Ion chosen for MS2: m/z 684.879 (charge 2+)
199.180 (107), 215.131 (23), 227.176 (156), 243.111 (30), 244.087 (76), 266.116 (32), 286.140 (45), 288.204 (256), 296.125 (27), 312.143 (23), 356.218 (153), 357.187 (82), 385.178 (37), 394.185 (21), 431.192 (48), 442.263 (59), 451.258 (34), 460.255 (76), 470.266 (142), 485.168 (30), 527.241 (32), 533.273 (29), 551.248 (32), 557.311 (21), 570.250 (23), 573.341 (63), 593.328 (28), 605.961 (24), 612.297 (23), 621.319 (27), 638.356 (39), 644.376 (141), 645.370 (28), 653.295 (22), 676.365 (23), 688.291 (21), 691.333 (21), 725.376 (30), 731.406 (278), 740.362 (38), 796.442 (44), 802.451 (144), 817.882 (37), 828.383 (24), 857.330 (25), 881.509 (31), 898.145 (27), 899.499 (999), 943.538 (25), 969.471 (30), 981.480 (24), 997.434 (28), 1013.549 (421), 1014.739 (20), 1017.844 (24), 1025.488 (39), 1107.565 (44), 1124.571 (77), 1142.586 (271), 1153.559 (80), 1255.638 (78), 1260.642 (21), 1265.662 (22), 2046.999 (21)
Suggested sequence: LLENPASALGDIR - confident
Mods: none; Chemical formula: C59H101N17O20; Backbone bonds with an ion: 9 of 12; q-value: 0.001; Measured neutral mass: 1367.743 Da
Annotation: 199.180: a2; 227.176: b2; 286.140: internal-LGD; 288.204: y2; 356.218: b3; 460.255: y4; 470.266: b4; 573.341: y5; 621.319: b6-17; 638.356: b6; 644.376: y6; 676.365: precursor-17^2; 725.376: b7; 731.406: y7; 802.451: y8; 899.499: y9; 1013.549: y10; 1124.571: y11-18; 1142.586: y11

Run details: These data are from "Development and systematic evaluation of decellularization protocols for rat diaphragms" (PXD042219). Organism of origin: Rattus norvegicus. Proteolysis: trypsin. The mass spectrometer used for acquisition was impact II.